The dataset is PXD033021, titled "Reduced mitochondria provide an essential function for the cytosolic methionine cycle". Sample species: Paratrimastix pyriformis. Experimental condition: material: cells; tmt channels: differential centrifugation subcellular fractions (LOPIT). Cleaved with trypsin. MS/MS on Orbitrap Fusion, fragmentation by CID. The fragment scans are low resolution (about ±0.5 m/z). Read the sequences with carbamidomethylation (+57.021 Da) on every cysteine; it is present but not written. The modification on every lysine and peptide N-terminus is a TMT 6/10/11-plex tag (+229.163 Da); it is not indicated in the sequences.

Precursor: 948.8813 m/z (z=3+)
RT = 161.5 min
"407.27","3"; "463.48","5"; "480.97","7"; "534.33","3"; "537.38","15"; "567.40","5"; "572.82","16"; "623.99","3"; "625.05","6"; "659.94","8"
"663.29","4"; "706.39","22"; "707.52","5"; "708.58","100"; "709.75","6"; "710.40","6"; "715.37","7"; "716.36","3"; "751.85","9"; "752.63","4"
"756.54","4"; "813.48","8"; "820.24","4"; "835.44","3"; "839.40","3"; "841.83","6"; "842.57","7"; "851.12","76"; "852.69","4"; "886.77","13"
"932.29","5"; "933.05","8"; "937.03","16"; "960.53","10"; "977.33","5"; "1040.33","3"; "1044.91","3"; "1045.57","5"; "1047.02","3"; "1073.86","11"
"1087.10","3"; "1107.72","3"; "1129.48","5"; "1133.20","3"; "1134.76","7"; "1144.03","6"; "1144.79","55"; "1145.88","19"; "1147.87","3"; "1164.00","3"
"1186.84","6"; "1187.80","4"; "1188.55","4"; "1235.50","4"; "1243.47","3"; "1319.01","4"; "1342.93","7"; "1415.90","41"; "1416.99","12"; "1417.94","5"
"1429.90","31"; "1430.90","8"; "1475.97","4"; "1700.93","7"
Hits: {"ALQTIGFLAPTSPPSPLTNFVSK": "99%"}
Mods: only the fixed ones | Calculated monoisotopic mass: 2843.6203 Da | Error: +0.6 ppm | Cleavages seen: 11 of 22 | Protein: Uncharacterized protein (PAPYR_6281, A0ABQ8UFH6) | Protein positions: 424-446 | Measured neutral mass: 2843.622 Da
Explained peaks:
y2 463.48
b8^2 537.38
b9^2 572.82
y10^2 659.94
b12-18^2 706.39
y11^2 708.58
y12^2 751.85
b5 756.54
b6 813.48
y14^2 851.12
y15^2 886.77
b7 960.53
b8 1073.86
y8 1134.76
b9 1144.79
b9 13C 1145.88
b22^2 1235.50
y10 1319.01
b11 1342.93
y11 1415.90
y11 13C 1416.99
b12 1429.90
b12 13C 1430.90
y14 1700.93